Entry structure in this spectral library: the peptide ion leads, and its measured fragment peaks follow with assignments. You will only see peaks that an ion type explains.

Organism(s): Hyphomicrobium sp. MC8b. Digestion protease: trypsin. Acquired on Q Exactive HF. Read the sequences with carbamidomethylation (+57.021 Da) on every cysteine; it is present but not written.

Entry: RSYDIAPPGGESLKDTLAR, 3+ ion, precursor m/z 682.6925
[157.109,2] y1-H2O
[158.092,6] y1-NH3
[169.098,2] int AP
[175.119,23] y1
[212.104,2] int PGG
[246.157,5] y2
[252.135,3] int PPG
[341.145,7] int PGGE
[352.209,5] y6 2+
[438.197,5] int PPGGE
[460.288,31] y4
[505.207,5] b4-NH3
[522.231,67] b4
[573.807,3] y11 2+
[575.314,21] y5
[622.336,24] y12 2+
[635.315,47] b5
[661.853,2] y13-H2O 2+
[662.353,5] y13-NH3 2+
[670.862,29] y13 2+
[678.358,31] a6
[689.331,5] b6-NH3
[703.412,20] y6
[706.352,100] b6
[816.488,9] y7
[903.526,20] y8
[957.484,2] b9
[1014.508,2] b10
[1089.584,6] y10
[1115.544,2] a11
[1143.541,5] b11
[1146.607,23] y11
[1212.555,2] b12-H2O
[1225.652,5] y12-H2O
[1230.568,5] b12
[1243.662,54] y12
[1340.710,6] y13
[1343.656,2] b13
Assignment confidence: 99%

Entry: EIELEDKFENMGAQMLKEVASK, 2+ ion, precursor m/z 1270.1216
[215.139,65] a2
[225.123,45] b2-H2O
[234.145,25] y2
[243.134,69] b2
[244.131,19] int DK
[354.166,62] b3-H2O
[372.176,100] b3
[404.250,50] y4
[467.250,24] b4-H2O
[485.260,22] b4
[515.283,22] y5-H2O
[533.293,63] y5
[614.294,19] b5
[661.390,56] y6
[729.328,18] b6
[774.474,32] y7
[857.437,18] b7
[905.518,31] y8
[905.963,27] y16 2+
[963.485,21] y17 2+
[986.476,39] b8-H2O
[987.465,18] b8-NH3
[1004.490,41] b8
[1033.561,21] y9
[1059.502,19] b18-H2O 2+
[1115.532,18] b9-H2O
[1133.538,41] b9
[1161.629,51] y11
[1247.577,21] b10
[1261.128,41] precursor-H2O 2+
[1261.622,80] precursor-NH3 2+
[1292.680,34] y12
[1378.635,24] b11
[1406.708,48] y13
[1535.758,51] y14
[1682.825,78] y15
[1810.915,24] y16
[1925.922,19] y17
Assignment confidence: 99%